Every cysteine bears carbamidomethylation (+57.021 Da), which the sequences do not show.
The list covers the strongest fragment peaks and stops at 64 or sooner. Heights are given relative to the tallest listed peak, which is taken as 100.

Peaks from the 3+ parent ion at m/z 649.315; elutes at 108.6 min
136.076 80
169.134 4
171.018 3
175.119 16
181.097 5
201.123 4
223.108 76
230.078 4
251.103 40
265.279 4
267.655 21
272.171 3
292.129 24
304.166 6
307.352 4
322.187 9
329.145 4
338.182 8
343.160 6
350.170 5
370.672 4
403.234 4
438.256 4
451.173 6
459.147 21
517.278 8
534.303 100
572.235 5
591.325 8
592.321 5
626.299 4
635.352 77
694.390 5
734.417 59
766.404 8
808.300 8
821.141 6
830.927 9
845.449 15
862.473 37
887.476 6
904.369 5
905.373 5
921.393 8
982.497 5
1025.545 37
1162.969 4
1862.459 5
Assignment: SYVNN[+0.9840]NDIYQVTPVYR, 0.35; else SYVNNN[+0.9840]DIYQVTPVYR, 0.30; else SYVN[+0.9840]NNDIYQVTPVYR, 0.30
Localization is not certain.
Species: Homo sapiens
Annotated peaks for the first candidate: y1 = 175.119; y2 = 338.182; y4 = 534.303; y4^2 = 267.655; y5 = 635.352; y6 = 734.417; y7 = 862.473; y8 = 1025.545; b2 = 251.103; b3 = 350.170; b7 = 808.300; b8 = 921.393; y4-NH3 = 517.278; y7-NH3 = 845.449; b8-NH3 = 904.369; a2 = 223.108; int. VT = 201.123; int. NN[+0.9840] = 230.078; int. YQ = 292.129; int. VNN[+0.9840] = 329.145; int. NDI = 343.160; int. NN[+0.9840]ND = 459.147; Y immonium = 136.076; b8-NH3+i = 905.373

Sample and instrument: The sample originates from Homo sapiens. Experimental condition: strain: OVCAR433; material: exosomes from cell culture; health: epithelial ovarian cancer; method: Q Exactive LC-MS/MS. Fragmentation was carried out by HCD.